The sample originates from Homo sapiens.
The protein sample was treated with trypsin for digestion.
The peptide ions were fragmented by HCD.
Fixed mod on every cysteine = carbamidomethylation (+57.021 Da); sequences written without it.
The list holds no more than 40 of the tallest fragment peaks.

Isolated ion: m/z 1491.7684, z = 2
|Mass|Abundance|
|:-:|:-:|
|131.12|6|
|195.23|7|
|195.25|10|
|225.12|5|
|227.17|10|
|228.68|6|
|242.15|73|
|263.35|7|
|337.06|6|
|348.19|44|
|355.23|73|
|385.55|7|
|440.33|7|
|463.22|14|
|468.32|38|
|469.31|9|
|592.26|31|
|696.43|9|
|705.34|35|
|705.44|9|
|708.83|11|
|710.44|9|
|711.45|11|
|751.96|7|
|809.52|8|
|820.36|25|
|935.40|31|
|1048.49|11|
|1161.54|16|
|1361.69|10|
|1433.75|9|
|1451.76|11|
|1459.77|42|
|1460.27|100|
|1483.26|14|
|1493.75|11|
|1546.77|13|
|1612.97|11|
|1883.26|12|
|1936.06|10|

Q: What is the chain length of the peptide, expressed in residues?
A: 26 amino acid residues.

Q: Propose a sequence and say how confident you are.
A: LQIIIEVTEM[Oxidation]LHNASLLIDDIEDNSK, high

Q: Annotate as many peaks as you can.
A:
- b2-NH3, 225.12
- internal-II, 227.17
- b2, 242.15
- y3, 348.19
- b3, 355.23
- y4, 463.22
- b4, 468.32
- y5, 592.26
- y6, 705.34
- b6, 710.44
- b7, 809.52
- y7, 820.36
- y8, 935.40
- y9, 1048.49
- y10, 1161.54
- y12, 1361.69
- p-CH4SO^2, 1459.77
- p-CH4SO^2 iso1, 1460.27
- p-NH3^2, 1483.26
- y14, 1546.77

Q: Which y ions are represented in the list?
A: y3, y4, y5, y6, y7, y8, y9, y10, y12 and y14.

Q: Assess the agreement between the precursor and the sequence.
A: The theoretical m/z is 1491.7706, which gives an error of -1.5 ppm.

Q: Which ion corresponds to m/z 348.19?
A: m/z 348.19 is labelled y3, which refers to the last 3 residues (NSK), charge 1+.

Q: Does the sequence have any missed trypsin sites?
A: It has none.